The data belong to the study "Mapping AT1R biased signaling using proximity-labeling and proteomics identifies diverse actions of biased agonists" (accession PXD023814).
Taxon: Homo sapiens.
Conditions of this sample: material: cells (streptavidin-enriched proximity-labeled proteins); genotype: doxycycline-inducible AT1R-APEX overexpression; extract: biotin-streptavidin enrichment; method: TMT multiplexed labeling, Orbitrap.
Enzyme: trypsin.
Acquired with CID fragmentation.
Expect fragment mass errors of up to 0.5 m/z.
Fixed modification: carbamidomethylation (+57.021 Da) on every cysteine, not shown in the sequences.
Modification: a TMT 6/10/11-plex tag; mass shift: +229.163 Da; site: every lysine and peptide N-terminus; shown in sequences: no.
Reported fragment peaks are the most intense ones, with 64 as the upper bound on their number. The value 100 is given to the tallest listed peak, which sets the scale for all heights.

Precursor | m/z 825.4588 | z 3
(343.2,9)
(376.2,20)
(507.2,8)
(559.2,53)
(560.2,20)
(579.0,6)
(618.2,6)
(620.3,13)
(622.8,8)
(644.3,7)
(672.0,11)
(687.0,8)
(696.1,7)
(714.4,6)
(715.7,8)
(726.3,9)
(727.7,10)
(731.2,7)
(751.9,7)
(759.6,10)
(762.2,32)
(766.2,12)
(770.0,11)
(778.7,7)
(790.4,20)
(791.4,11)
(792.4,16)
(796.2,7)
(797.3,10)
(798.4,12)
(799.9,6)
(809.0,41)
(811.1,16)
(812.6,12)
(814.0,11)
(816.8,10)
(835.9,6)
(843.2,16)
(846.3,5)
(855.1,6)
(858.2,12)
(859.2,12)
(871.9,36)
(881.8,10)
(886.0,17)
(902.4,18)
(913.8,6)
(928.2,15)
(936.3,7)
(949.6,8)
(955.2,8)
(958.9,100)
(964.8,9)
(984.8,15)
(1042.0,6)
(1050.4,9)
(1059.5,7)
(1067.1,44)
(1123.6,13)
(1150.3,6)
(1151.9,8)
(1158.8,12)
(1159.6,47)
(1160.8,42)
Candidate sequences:
1. ITDIGEVSQFLTEGIIMK and a sodium ion in place of a proton (+21.982 Da), position not fixed by the fragments | very likely, 90%
Observed mass: 2473.355 Da
Peak assignments:
958.9 → y15++
559.2 → b3
809.0 → y12++
871.9 → b14++
560.2 → b3 isotope
790.4 → y5
376.2 → y1
902.4 → y14++
928.2 → b15++
620.3 → y3
791.4 → y5 isotope
759.6 → y11++
343.2 → b1
715.7 → y10++
507.2 → y2
949.6 → y15-H2O++
644.3 → a4
799.9 → y12-H2O++